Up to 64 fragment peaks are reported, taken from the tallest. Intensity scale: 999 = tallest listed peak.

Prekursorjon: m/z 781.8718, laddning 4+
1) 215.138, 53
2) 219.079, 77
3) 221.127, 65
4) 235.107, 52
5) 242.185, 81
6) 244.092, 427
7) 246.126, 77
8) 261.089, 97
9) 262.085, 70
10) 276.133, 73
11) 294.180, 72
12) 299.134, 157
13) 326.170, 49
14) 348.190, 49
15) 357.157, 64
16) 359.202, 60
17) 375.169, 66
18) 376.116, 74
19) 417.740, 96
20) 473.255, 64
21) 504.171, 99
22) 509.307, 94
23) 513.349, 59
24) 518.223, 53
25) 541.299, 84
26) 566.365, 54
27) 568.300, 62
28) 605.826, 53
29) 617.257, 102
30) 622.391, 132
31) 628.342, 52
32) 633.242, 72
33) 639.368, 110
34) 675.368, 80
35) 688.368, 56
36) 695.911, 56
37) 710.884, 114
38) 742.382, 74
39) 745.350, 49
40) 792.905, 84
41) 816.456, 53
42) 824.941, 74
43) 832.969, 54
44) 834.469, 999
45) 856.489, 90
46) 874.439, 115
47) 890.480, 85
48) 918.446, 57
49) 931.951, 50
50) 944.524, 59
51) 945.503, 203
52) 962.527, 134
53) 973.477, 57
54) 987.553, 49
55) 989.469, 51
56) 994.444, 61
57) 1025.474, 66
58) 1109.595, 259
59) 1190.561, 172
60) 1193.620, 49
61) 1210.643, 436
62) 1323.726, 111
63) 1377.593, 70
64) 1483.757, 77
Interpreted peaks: {"y2+": 294.18, "y4+": 509.31, "y5+": 622.39, "y7+": 834.47, "y7++": 417.74, "y8+": 962.53, "y9+": 1109.60, "y10+": 1210.64, "y10++": 605.83, "y11+": 1323.73, "y12+": 1483.76, "y12++": 742.38, "y13++": 792.91, "y14++": 874.44, "y15++": 931.95, "y20++": 1190.56, "b3+": 244.09, "b5+": 504.17, "b6+": 617.26, "b7+": 745.35, "b9+": 989.47, "b13+": 1377.59, "y7-H2O+": 816.46, "y8-H2O+": 944.52, "y8-NH3+": 945.50, "y8-NH3++": 473.26, "y10-NH3+": 1193.62, "internal IT": 215.14, "internal FS": 235.11, "internal LK": 242.19, "internal ME": 261.09, "internal TC(+57.02)": 262.09, "internal FQ": 276.13, "internal PDL": 326.17, "internal TC(+57.02)I-H2O": 357.16, "internal TC(+57.02)I": 375.17, "internal DME": 376.12, "internal PFSGE": 518.22, "internal PDLSK": 541.30, "internal PFSGED": 633.24, "internal PDLSKF": 688.37}
First choice: AGDMELKPFSGEDYTC(+57.02)ITFQPDLSKFK
Reliability: 99%
Next best: nothing close
Mods: carbamidomethylation on C16
Elemental formula: C140H210N32O45S2
Calculated monoisotopic mass: 3123.4569 Da
Explained intensity: 75%
Protein's organism: Mus musculus
Observed mass: 3123.458 Da

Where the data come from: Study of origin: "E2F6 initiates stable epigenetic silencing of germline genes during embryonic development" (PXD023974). The origin of the sample is Mus musculus. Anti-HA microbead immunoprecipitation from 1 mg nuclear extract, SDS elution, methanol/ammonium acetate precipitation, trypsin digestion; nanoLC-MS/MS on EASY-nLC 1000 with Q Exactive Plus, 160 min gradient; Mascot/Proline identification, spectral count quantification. Sample details: strain: E14TG2a embryonic stem cells; material: nuclear extract; genotype: 3xHA-E2F6 expressing; treatment: anti-HA immunoprecipitation. Spectra from Q Exactive Plus.